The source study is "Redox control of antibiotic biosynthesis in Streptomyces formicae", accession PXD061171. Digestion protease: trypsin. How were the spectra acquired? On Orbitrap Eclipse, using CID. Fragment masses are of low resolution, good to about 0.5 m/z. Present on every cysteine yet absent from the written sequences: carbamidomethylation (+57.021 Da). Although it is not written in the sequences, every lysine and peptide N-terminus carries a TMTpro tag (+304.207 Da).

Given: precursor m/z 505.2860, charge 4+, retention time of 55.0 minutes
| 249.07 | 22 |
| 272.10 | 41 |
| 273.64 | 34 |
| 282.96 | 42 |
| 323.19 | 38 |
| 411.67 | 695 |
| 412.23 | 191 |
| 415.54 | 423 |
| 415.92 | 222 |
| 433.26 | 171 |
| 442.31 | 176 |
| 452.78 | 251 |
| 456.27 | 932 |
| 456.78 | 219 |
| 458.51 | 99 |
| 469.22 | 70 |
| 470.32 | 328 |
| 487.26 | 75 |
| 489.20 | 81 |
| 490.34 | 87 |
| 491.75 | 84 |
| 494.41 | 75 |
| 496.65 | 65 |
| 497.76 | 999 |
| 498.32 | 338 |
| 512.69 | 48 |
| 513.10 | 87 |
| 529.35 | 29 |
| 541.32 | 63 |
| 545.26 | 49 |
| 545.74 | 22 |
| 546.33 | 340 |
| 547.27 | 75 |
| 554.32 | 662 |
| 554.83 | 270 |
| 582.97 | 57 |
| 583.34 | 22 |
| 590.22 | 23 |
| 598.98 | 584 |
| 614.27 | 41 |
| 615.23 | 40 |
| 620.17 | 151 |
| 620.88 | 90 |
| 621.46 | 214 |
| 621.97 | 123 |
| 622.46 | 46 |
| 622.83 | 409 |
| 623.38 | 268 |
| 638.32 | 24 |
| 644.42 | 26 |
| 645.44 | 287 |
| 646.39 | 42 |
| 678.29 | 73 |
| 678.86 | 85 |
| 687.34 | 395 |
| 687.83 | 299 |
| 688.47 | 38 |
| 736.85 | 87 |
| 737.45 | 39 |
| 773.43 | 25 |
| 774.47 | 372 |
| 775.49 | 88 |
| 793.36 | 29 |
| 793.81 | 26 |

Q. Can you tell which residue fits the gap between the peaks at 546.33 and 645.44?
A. The step is 99.11; valine (V) has residue mass 99.07 and matches it.

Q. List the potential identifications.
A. QLVEHIGDVTGHRPR, 99%

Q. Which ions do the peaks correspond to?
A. 272.10: y2+; 411.67: y7++; 469.22: y8++; 497.76: y9++; 554.32: y10++; 622.83: y11++; 415.54: y11+++; 687.34: y12++; 736.85: y13++; 491.75: y13+++; 433.26: b1+; 546.33: b2+; 645.44: b3+; 774.47: b4+; 456.27: b5++; 513.10: b6++; 541.32: b7++; 598.98: b8++; 646.39: b3+ isotope; 775.49: b4+ isotope